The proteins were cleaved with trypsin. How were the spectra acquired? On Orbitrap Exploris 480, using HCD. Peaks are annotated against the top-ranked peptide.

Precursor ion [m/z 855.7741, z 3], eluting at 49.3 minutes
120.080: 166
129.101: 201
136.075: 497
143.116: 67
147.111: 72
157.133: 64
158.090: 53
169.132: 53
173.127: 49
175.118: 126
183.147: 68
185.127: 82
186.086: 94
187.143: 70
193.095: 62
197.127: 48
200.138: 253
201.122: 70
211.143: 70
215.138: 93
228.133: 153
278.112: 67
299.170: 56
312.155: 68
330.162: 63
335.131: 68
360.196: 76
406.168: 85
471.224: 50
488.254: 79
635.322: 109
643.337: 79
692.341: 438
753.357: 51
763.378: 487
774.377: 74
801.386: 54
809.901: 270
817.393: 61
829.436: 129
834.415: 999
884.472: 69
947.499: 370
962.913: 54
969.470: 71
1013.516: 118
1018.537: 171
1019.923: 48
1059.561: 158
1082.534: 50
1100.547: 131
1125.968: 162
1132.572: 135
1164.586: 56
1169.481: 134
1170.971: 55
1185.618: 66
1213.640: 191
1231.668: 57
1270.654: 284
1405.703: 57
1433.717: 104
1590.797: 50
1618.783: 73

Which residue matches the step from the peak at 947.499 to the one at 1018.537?
For a gap of 71.038, the match is alanine (A), with residue mass 71.037.

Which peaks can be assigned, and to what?
- y1 +R, 175.12
- y3 +GQ, 360.20
- y4 +Q, 488.25
- y5 +F, 635.32
- y6 +G, 692.34
- y7 +A, 763.38
- y8 +A, 834.42
- y9 +I, 947.50
- y10 +A, 1018.54
- y11 +N, 1132.57
- b2 +LA, 185.13
- b8, 884.47
- b9 +E, 1013.52
- b10 +S, 1100.55
- b11 +L, 1213.64
- b12 +G, 1270.65
- b13 +Y, 1433.72
- b14++ +N, 774.38
- b15 +A, 1618.78
- b15++, 809.90
- y1-NH3, 158.09
- y4-NH3, 471.22
- y8-NH3, 817.39
- b10-H2O, 1082.53
- b15-NH3++, 801.39
- a2, 157.13
- a15, 1590.80
- int IS-CO, 173.13
- int NA, 186.09
- int IS, 201.12
- int YN, 278.11
- int NAI, 299.17
- int ESL-H2O, 312.16
- int ESL, 330.16
- int GYN, 335.13
- int GYNA, 406.17
- imm. F, 120.08
- imm. Y, 136.08

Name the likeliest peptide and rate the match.
  LADISRVEESLGYNAIAAGFQGQR (confidence 99%)

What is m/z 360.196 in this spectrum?
At m/z 360.196: y3, corresponding to the last 3 residues (GQR), charge 1+.

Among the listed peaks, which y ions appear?
y1, y3, y4, y5, y6, y7, y8, y9, y10 and y11.

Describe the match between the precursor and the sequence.
The deviation from the calculated m/z of 855.7734 is +0.8 ppm.

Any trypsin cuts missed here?
1, located after R6.